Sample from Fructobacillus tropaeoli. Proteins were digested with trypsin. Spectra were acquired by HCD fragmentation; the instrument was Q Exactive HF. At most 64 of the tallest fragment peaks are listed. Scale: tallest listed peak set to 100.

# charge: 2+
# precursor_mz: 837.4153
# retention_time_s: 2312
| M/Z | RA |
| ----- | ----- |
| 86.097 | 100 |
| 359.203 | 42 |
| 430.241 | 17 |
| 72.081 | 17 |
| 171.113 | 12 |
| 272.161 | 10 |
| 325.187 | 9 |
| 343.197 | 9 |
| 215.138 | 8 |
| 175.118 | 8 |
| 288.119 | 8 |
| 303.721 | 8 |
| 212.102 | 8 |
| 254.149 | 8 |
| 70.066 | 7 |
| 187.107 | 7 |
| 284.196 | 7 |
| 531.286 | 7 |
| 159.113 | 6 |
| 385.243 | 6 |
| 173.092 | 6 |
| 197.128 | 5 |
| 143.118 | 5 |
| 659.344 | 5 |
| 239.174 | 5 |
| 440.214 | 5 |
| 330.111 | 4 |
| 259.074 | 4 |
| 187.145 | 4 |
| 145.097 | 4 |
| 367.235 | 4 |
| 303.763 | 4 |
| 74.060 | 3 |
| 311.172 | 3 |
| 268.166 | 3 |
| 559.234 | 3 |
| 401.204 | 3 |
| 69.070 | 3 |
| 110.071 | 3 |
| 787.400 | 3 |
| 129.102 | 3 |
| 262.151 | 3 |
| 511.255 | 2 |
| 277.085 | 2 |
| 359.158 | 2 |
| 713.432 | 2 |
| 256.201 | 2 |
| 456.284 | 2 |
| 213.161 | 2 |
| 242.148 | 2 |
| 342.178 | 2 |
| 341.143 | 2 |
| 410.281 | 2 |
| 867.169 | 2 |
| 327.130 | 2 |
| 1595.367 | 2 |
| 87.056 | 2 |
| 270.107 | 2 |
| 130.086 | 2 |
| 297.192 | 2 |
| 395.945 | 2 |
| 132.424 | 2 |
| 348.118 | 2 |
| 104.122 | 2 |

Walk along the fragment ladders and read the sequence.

Neutral precursor mass: 1672.816 Da, from m/z 837.4153 at charge 2+.

y ions in order from the C-terminus, measured from water plus a proton (19.018):
y1 175.118: +156.100 = R
y2 262.151: +87.033 = S
y3 359.203: +97.052 = P
y4 430.241: +71.038 = A
y5 531.286: +101.045 = T
y6 659.344: +128.058 = Q
y7 787.400: +128.056 = Q
Delta mass, final y ion to intact peptide (MH+): 886.42 = a gap of unknown composition

From a start of one proton (1.007), the b ions read from the N-terminal end:
b2 171.113: +170.106 = a gap that could be A + V, or G + L/I
b3 284.196: +113.083 = L/I
b4 385.243: +101.047 = T
b5 456.284: +71.041 = A

Given the precursor mass, the b ion at 456.284 and the y ion at 787.400 break bonds that are 431.15 apart: a gap of unknown composition

Combined: [gap 170.106]LTA[gap 431.15]QQTAPSR. These steps give only the mass of each gap. Each L may be isoleucine.

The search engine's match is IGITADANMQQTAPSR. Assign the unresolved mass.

IG accounts for the 170.106 gap (calc. 170.106).
DANM accounts for the 431.15 gap (calc. 431.147).
Its calculated mass is 1672.820 Da, and the precursor gives 1672.816.

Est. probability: 99%
Labelled peaks: [(175.118, "y1"), (262.151, "y2"), (359.203, "y3"), (430.241, "y4"), (531.286, "y5"), (659.344, "y6"), (787.400, "y7"), (171.113, "b2"), (284.196, "b3"), (385.243, "b4"), (456.284, "b5"), (342.178, "y3-NH3"), (367.235, "b4-H2O"), (143.118, "a2"), (256.201, "a3"), (145.097, "int. TA-CO"), (173.092, "int. TA"), (187.145, "int. IT-CO"), (197.128, "int. IT-H2O"), (215.138, "int. IT"), (254.149, "int. GIT-H2O"), (270.107, "int. TAD-H2O"), (272.161, "int. GIT"), (288.119, "int. TAD"), (343.197, "int. GITA"), (401.204, "int. ITAD"), (70.066, "imm P"), (74.060, "imm T"), (86.097, "imm L/I"), (87.056, "imm N")]